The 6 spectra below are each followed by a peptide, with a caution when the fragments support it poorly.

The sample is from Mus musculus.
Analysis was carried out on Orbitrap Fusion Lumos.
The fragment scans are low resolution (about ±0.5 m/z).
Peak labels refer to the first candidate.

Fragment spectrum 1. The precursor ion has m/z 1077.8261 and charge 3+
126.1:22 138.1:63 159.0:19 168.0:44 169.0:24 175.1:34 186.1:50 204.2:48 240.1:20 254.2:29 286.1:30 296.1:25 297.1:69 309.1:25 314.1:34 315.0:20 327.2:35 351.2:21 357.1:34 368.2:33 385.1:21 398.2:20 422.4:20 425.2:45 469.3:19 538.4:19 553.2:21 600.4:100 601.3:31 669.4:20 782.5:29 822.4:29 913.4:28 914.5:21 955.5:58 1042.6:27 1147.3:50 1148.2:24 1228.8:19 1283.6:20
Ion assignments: no assignments
Plausible peptides: no confident match
Precursor neutral mass: 3230.456 Da

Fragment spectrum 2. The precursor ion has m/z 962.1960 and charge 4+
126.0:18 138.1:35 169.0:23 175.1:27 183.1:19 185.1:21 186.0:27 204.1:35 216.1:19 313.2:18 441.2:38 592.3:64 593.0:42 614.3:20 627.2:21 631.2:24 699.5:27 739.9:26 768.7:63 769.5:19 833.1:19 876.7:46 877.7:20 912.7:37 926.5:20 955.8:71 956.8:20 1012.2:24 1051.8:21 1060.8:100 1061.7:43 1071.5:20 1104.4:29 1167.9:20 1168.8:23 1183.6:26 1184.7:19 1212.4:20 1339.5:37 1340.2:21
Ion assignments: no assignments
Plausible peptides: none found
Precursor neutral mass: 3844.755 Da

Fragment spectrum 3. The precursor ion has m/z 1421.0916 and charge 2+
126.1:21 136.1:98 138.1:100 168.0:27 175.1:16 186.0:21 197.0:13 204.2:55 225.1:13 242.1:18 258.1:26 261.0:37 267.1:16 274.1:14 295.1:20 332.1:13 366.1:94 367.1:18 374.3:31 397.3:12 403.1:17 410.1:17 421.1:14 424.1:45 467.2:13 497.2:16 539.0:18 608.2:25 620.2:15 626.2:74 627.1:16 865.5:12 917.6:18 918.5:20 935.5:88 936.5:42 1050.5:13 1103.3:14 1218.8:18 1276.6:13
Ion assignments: no assignments
Plausible peptides: no peptide assigned
Precursor neutral mass: 2840.169 Da

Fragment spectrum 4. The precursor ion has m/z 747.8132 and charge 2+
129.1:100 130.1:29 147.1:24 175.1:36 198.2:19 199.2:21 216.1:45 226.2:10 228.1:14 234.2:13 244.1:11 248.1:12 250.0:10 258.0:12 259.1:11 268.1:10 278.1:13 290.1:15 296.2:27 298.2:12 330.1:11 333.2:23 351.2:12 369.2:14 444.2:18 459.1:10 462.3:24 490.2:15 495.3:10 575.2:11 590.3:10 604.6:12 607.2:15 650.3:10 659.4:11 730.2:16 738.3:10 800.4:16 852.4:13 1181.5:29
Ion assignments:
y1: 147.1
y3: 333.2
y4: 462.3
y5: 575.2
y6: 738.3
y7: 852.4
b2: 216.1
y1-H2O: 129.1
y4-H2O: 444.2
y10-H3PO4: 1181.5
b2-H2O: 198.2
b2-NH3: 199.2
b4-NH3: 495.3
b6-H3PO4: 659.4
Plausible peptides:
- SKS(+79.97)EMNYIEGEK | 98%
Precursor neutral mass: 1493.612 Da | Order not fixed by the main ion series: S1-K2, S3-M5, G10-E11

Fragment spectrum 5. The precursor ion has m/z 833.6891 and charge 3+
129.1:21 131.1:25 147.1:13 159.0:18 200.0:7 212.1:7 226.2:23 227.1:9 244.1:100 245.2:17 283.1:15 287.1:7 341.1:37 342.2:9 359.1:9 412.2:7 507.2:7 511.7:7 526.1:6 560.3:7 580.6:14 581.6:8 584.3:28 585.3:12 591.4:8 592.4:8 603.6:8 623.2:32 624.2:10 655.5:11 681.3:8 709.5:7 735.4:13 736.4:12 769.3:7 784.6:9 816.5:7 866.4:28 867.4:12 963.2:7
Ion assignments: no assignments
Plausible peptides: none found
Precursor neutral mass: 2498.045 Da

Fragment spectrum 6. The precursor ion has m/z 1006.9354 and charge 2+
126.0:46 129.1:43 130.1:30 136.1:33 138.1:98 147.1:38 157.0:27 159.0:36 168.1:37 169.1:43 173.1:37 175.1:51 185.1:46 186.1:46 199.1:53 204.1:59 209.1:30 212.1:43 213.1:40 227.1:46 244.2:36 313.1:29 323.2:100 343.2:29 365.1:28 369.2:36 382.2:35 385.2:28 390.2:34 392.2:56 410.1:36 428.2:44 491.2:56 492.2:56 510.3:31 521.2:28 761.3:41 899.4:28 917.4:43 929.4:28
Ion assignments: no assignments
Plausible peptides: unidentified
Precursor neutral mass: 2011.856 Da